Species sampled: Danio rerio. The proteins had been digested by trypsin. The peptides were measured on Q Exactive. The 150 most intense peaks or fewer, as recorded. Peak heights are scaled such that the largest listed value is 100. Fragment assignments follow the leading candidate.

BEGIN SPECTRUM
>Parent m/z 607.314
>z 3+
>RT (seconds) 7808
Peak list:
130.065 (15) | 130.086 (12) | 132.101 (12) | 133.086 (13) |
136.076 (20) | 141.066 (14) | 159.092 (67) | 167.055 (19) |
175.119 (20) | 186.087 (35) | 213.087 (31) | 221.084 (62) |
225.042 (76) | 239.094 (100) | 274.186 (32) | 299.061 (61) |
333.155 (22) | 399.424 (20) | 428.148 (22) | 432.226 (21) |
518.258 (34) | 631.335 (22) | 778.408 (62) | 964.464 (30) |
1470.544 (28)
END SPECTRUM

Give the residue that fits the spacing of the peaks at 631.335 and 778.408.
For a gap of 147.073, the match is phenylalanine (F), with residue mass 147.068.

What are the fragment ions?
175.119	y1
186.087	b2
274.186	y2
333.155	b3
432.226	b4
518.258	y4
631.335	y5
778.408	y6
964.464	y8

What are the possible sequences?
ANFVLPDVGEFLDEVR - 99%